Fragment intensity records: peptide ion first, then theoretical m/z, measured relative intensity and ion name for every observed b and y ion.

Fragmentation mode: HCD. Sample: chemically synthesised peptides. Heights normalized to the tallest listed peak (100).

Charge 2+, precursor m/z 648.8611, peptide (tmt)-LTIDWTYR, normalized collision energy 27
175.12 18 y(1)
338.18 2 y(2)
343.25 15 b(1)
444.30 5 b(2)
557.39 3 b(3)
625.31 100 y(4)
672.41 96 b(4)
740.34 3 y(5)
853.42 3 y(6)
858.49 4 b(5)
954.47 11 y(7)
959.54 9 b(6)
1122.60 4 b(7)

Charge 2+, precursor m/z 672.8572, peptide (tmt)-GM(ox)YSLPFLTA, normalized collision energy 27
191.10 34 y(2)
304.19 5 y(3)
548.31 21 y(5)
597.29 2 b(3)
684.32 10 b(4)
797.41 100 b(5)
1041.53 43 b(7)
1154.61 21 b(8)

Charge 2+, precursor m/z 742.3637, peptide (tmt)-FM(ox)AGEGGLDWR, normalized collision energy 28
175.12 4 y(1)
361.20 100 y(2)
377.24 5 b(1)
524.27 2 b(2)
595.31 1 b(3)
703.35 5 y(6)
781.38 3 b(5)
889.42 1 y(8)
960.45 1 y(9)
1107.49 1 y(10)
1123.53 20 b(9)

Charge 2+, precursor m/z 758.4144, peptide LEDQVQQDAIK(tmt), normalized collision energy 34
243.13 36 b(2)
358.16 21 b(3)
376.28 100 y(1)
486.22 32 b(4)
489.36 38 y(2)
560.40 75 y(3)
585.29 15 b(5)
675.42 65 y(4)
803.48 59 y(5)
931.54 79 y(6)
1030.61 24 y(7)

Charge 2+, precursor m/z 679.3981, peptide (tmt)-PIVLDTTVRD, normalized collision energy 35
134.04 2 y(1)
290.15 7 y(2)
327.22 2 b(1)
389.21 4 y(3)
440.31 31 b(2)
490.26 4 y(4)
539.38 34 b(3)
591.31 100 y(5)
612.88 41 b(9)++
652.46 17 b(4)
706.34 10 y(6)
767.49 70 b(5)
819.42 13 y(7)
868.53 9 b(6)
918.49 16 y(8)
969.58 10 b(7)
1031.57 7 y(9)
1068.65 4 b(8)

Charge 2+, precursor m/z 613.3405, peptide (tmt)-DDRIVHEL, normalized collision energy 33
345.20 31 b(1)
398.20 29 y(3)
414.74 10 b(5)++
460.22 27 b(2)
483.27 63 b(6)++
547.79 100 b(7)++
616.33 7 b(3)
729.41 6 b(4)
766.46 24 y(6)
828.48 16 b(5)
881.48 23 y(7)

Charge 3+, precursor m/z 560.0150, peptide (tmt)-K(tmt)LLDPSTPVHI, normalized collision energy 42
132.10 1 y(1)
269.16 27 y(2)
294.22 3 b(1)++
350.76 5 b(2)++
407.30 7 b(3)++
464.82 100 b(4)++
513.34 6 b(5)++
556.86 19 b(6)++
587.43 3 b(1)
607.38 16 b(7)++
700.51 2 b(2)
705.44 1 b(9)++
750.41 1 y(7)
813.60 2 b(3)
928.62 10 b(4)
1213.76 1 b(7)